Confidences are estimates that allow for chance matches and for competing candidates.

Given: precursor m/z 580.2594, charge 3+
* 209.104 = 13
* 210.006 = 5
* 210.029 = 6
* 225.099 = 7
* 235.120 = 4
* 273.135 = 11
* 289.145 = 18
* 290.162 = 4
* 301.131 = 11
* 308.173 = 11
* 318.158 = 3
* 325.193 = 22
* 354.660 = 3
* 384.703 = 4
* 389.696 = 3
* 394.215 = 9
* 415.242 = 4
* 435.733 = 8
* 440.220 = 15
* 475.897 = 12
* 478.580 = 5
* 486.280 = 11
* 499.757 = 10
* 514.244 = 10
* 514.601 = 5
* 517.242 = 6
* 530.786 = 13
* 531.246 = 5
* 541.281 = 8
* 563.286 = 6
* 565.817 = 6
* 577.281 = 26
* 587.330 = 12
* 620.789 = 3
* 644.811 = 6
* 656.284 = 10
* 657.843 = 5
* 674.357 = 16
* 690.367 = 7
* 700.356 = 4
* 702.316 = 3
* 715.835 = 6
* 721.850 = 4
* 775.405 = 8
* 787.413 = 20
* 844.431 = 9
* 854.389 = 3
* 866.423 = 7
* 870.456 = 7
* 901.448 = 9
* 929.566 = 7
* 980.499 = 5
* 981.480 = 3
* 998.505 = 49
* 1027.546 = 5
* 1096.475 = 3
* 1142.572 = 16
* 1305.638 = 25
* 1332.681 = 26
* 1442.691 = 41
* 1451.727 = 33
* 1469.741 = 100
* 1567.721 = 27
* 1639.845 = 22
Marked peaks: {"y5^2+": 289.145, "a3": 308.173, "b3-H2O": 318.158, "y3": 325.193, "y7^2+": 394.215, "y8-H3PO4^2+": 435.733, "y4": 440.220, "y9-H3PO4^2+": 499.757, "y5": 577.281, "y11^2+": 620.789, "y6": 690.367, "y12^2+": 702.316, "y13-H3PO4^2+": 721.850, "y7": 787.413, "b8-H3PO4": 854.389, "y8-H3PO4": 870.456, "y9-H3PO4": 998.505, "y9": 1096.475, "y11-H3PO4": 1142.572, "y12-H3PO4": 1305.638, "y13-H3PO4": 1442.691}
Sequence: TPHYGSQT(ph)PLHDGSR(+6), probability 0.99
PTMs: phosphorylation on T8 and a heavy SILAC label on R15; Error: -0.2 ppm; Matched intensity: 39%; Backbone bonds with an ion: 8 of 14; From protein: Transcription elongation factor SPT5 (SUPT5H, O00267); Species: Homo sapiens; Precursor neutral mass: 1737.756 Da

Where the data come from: The material is from Homo sapiens. The proteins were cleaved with trypsin. Tandem mass spectra were obtained on Q Exactive HF-X. The peak lists were processed by MaxQuant, which moves fragments of known charge to their 1+ m/z.